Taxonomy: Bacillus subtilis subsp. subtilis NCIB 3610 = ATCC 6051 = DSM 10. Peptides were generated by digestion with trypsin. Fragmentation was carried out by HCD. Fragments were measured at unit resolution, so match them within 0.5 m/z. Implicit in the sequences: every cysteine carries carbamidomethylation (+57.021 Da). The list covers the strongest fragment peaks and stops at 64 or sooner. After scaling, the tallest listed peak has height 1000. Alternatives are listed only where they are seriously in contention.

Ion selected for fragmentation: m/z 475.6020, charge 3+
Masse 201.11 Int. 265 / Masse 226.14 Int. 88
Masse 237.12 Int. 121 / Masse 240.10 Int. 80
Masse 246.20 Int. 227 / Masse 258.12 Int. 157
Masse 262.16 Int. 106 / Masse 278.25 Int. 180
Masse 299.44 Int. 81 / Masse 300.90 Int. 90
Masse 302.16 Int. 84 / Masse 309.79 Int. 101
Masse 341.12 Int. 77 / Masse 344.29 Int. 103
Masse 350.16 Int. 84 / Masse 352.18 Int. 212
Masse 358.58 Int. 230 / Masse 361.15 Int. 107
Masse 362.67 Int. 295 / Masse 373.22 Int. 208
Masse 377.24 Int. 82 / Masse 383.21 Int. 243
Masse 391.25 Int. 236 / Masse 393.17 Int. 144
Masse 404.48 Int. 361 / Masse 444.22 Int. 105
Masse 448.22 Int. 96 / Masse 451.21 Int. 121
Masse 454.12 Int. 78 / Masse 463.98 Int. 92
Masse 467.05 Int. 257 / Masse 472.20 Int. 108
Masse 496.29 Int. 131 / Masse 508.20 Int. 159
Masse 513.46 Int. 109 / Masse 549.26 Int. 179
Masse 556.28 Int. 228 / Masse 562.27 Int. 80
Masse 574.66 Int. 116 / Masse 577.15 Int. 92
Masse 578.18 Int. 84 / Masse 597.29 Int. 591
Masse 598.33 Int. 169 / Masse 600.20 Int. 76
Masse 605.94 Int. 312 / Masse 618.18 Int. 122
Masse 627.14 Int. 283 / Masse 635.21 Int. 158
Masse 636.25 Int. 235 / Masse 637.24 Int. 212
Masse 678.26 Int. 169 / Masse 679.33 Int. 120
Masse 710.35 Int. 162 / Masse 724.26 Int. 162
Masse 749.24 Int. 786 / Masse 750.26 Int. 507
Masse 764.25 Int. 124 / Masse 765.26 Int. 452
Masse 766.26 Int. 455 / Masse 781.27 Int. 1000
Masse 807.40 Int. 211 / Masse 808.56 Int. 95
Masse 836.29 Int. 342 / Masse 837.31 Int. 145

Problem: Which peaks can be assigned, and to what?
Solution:
246.20 → y2
309.79 → b5 2+
383.21 → y3
404.48 → y7 2+
496.29 → y4
597.29 → y5
598.33 → y5 isotope
600.20 → b5-H2O
618.18 → b5
710.35 → y6
807.40 → y7
808.56 → y7 isotope

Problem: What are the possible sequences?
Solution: MKQETPITLHVK - 99%

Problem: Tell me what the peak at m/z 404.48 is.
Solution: Ion y7 2+ is the peak at m/z 404.48: the last 7 residues (PITLHVK), charge 2+.

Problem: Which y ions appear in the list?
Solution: y2, y3, y4, y5, y6 and y7.